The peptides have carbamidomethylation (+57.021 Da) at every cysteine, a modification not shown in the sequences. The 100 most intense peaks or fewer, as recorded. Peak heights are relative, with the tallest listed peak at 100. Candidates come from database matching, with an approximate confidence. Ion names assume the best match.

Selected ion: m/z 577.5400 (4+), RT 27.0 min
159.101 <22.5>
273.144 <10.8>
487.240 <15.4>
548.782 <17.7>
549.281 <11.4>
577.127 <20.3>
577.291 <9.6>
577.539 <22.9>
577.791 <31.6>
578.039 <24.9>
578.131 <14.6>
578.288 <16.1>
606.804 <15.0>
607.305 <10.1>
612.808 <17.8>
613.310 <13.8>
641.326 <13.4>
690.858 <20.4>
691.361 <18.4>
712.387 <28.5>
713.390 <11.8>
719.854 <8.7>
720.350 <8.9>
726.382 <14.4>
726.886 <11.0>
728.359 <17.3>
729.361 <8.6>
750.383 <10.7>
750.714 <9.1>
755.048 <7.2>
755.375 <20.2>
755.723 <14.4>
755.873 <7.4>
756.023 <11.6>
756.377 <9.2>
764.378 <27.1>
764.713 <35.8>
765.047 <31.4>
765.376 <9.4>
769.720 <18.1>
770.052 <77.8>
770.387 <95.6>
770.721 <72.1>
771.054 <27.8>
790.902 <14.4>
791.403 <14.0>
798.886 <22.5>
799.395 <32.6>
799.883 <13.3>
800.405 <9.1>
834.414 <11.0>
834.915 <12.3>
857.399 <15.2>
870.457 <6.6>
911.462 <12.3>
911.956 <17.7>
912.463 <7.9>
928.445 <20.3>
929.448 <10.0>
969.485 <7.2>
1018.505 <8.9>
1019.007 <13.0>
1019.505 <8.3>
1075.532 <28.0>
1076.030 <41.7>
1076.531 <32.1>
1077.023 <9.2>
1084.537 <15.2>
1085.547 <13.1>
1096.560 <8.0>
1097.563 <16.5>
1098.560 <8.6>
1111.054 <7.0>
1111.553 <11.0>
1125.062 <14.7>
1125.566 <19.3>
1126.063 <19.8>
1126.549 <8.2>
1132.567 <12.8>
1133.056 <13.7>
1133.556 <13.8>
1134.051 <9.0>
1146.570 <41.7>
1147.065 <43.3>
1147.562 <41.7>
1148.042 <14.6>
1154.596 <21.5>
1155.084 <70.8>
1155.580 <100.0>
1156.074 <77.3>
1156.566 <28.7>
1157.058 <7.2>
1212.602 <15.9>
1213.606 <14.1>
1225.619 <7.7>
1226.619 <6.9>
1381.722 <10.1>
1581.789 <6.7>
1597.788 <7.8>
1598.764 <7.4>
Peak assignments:
ion	m/z
z1	159.10
z2	273.14
z4	487.24
z10^2	548.78
z10^2+i	549.28
precursor^4	577.54
precursor^4+i	577.79
precursor^4+2i	578.04
precursor^4+3i	578.29
c12^2	606.80
c12^2+i	607.31
z11^2	612.81
z11^2+i	613.31
c7	641.33
z12^2	690.86
z12^2+i	691.36
z6	712.39
z6+i	713.39
c14^2	719.85
c14^2+i	720.35
z13^2	726.38
z13^2+i	726.89
c8	728.36
c8+i	729.36
precursor^3	769.72
z14^2	790.90
z14^2+i	791.40
c16^2	798.89
c16^2+i	799.40
z15^2	834.41
z15^2+i	834.92
c9	857.40
z8	870.46
c18^2	911.46
c18^2+i	911.96
c18^2+2i	912.46
c10	928.45
c10+i	929.45
c20^2	1018.51
c20^2+i	1019.01
c20^2+2i	1019.51
c21^2	1075.53
c21^2+i	1076.03
c21^2+2i	1076.53
c11	1084.54
c11+i	1085.55
z10	1096.56
z10+H	1097.56
z10+H+i	1098.56
c12	1212.60
c12+i	1213.61
z11+H	1225.62
z11+H+i	1226.62
z12+H	1381.72
Suggested sequence: ASPSPSPSEARQEPASKPDVNR - confident
Mods: none | Chemical formula: C95H155N31O36 | Theoretical neutral mass: 2306.1251 Da | Matched intensity: 43% | Cleavages seen: 11 of 21 | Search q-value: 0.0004 | Protein match: Proline-rich transmembrane protein 2 (Prrt2, E9PUL5) | Residues: 97-118 | Species: Mus musculus | Precursor neutral mass: 2306.131 Da

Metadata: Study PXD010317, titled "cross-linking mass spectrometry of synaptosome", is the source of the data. Material from Mus musculus was analysed. Conditions of this sample: run type: fraction series; strain: C57BL/6; material: cerebellum; extract: synaptosome fraction; treatment: DSSO cross-linking; fraction: SCX fraction 17. For digestion, trypsin was used. Spectra from LTQ Orbitrap Elite, fragmentation method ETD.